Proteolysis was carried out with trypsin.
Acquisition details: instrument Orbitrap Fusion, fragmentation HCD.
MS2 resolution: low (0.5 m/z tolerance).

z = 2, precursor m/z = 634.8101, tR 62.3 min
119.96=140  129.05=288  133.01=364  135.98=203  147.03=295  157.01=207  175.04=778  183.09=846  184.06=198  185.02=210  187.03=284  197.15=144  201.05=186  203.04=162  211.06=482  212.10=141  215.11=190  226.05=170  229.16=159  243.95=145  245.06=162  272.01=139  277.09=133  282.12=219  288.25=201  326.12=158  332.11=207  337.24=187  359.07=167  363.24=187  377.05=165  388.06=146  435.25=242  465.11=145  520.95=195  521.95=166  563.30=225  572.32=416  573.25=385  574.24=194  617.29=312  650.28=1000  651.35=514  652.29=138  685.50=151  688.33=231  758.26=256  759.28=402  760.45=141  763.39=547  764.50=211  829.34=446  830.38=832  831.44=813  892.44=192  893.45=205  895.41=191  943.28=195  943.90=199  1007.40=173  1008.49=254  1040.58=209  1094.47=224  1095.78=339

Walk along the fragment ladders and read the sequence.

With a charge of 2+, the precursor at m/z 634.8101 amounts to 1267.606 Da as a neutral molecule.

y series from the C-terminal end, starting value H2O + H+ (19.018):
y2 288.25: +269.23 = a gap consistent with L/I + R
y3 435.25: +147.00 = F
y4 563.30: +128.05 = K/Q
y5 650.28: +86.98 = S
y6 763.39: +113.11 = L/I
y7 892.44: +129.05 = E
y8 1007.40: +114.96 = D
How far from the last y ion to MH+? 261.21 = a gap consistent with F + N, or M(+15.99) + N

Sequence with mass gaps: [gap 261.21]DELS(K/Q)F[gap 269.23]. Any L could be I.

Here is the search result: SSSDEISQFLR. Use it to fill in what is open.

261.21 = SSS (calculated 261.096)
269.23 = LR (calculated 269.185)
Peptide mass: 1267.604 Da (calculated).

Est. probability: 99%
Assigned peaks:
y2+: 288.25
y3+: 435.25
y4+: 563.30
y5+: 650.28
y6+: 763.39
y7+: 892.44
y8+: 1007.40
b4+: 377.05
b2-H2O+: 157.01
b4-H2O+: 359.07
b7-H2O+: 688.33
a2+: 147.03
y1+ or b2+: 175.04
y9+ or b10+: 1094.47
F immonium: 119.96
y5+ iso1: 651.35
y6+ iso1: 764.50